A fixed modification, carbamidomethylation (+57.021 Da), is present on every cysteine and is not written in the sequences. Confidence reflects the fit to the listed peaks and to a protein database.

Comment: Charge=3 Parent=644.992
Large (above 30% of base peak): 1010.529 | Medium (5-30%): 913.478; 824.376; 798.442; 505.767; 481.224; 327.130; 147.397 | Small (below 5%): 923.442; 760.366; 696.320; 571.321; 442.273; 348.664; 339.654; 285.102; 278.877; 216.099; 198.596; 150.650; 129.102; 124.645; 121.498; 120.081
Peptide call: HM[Oxidation]PVSQQVPDNLEVAPR [99%]
Chemical formula: C82H133N25O27S
Matched intensity: 90%
Bonds covered: 9 of 16
Protein's organism: Trichoplusia ni
Observed mass: 1931.954 Da
Labelled peaks:
mz,ion
216.099,int(SQ)
285.102,b2+
327.130,int(PDN)
339.654,b6-H2O++
348.664,b6++
442.273,y4+
481.224,b4+
505.767,y9++
571.321,y5+
696.320,b6+
798.442,y7+
824.376,b7+
913.478,y8+
923.442,b8+
1010.529,y9+

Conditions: Species in the dataset: Spodoptera frugiperda and Trichoplusia ni. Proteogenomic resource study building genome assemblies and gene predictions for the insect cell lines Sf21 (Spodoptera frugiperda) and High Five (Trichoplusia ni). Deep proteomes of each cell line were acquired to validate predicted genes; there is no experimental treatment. Experimental condition: strain: High Five; material: cells; extract: tryptic peptides, high pH reversed-phase prefractionated; method: MaxQuant Andromeda peak list, HCD FTMS. The proteins were cleaved with trypsin. Processing: isotope clusters collapsed and converted to charge 1; other peaks left as measured.